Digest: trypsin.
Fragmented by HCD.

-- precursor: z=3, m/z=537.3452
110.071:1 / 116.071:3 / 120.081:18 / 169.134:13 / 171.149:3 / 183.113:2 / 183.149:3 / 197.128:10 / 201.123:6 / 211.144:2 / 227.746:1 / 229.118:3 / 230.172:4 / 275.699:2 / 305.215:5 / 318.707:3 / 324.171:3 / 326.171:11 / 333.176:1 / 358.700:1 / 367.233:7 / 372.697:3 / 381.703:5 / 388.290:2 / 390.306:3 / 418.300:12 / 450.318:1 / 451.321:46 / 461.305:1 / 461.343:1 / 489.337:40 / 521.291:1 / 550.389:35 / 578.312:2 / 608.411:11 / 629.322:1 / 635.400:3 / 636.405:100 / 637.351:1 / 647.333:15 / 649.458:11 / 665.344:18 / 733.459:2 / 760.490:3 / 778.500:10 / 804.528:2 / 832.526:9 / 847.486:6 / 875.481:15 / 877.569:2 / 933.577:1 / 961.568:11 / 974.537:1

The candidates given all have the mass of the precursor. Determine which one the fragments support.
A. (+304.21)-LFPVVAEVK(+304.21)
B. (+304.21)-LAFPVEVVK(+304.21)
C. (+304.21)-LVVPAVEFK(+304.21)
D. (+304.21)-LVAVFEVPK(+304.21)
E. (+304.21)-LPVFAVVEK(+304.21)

Candidate B. A count of matched b and y ions gives 4 for A, 12 for B, 2 for C, 2 for D and 4 for E.

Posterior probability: 0.99
Fragment annotation: {"b3": 636.41, "y1": 451.32, "b2": 489.34, "y2": 550.39, "imm F": 120.08, "internal PV-28": 169.13, "b1": 418.30, "internal PVE": 326.17, "b6": 961.57, "y3": 649.46, "a3": 608.41, "y4": 778.50, "internal PV": 197.13, "b5": 832.53, "internal VE-28": 201.12, "whole tag": 305.22, "y4-18": 760.49, "internal VE": 229.12, "a1": 390.31, "a5": 804.53, "y5": 877.57, "b4": 733.46, "y2^2": 275.70, "a2": 461.34, "a6": 933.58}